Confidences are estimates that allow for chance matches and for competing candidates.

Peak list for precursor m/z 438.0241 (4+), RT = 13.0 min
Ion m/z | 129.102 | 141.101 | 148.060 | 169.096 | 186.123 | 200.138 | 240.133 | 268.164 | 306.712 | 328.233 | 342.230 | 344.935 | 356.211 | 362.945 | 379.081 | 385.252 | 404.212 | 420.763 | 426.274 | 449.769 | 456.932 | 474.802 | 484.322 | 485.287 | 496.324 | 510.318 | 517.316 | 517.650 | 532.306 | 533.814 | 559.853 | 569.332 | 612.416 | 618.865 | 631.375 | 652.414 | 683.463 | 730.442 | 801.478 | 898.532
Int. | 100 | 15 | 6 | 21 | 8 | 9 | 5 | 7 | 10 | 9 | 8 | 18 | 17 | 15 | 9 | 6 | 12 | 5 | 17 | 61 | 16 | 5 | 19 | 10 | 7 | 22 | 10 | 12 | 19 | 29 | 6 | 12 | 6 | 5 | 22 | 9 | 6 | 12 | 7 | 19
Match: AKGKKVAPAPAVVKKQE
Match confidence: confident, 99%
Competing matches: nothing close
Modifications: none | Precursor mass error: +0.0 ppm | Intensity explained: 70% | Cleavages seen: 13 of 16 | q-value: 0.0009 | Protein match: Large ribosomal subunit protein eL8 (RPL7A, P62424) | Location: 7-23 | Observed mass: 1748.067 Da | Residues the ladder does not order: A1-K2, G3-K4, K15-Q16
Peaks accounted for: internal-AP-28 = 141.10, y1 = 148.06, internal-AP = 169.10, internal-KG = 186.12, b2 = 200.14, b3-17 = 240.13, internal-VAP = 268.16, b6(2+) = 306.71, b7(2+) = 342.23, y10(3+) = 356.21, b4 = 385.25, y3 = 404.21, b9(2+) = 426.27, y8(2+) = 449.77, b10(2+) = 474.80, internal-VKKQ = 484.32, y9(2+) = 485.29, b5-17 = 496.32, b11(2+) = 510.32, y15(3+) = 517.32, y15(3+) M+1 = 517.65, y4 = 532.31, y10(2+) = 533.81, b12(2+) = 559.85, y11(2+) = 569.33, b6 = 612.42, y12(2+) = 618.87, y5 = 631.38, y6 = 730.44, y7 = 801.48, y8 = 898.53

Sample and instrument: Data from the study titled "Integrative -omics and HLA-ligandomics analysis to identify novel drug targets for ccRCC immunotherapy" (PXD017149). Species: Homo sapiens. Sample details: material: tumor tissue; clinical group: clear cell renal cell carcinoma; extract: HLA class II peptides (Tü39 and L243 immunoprecipitation). No protease step here; the peptides were measured undigested. Acquisition details: instrument LTQ Orbitrap, fragmentation HCD.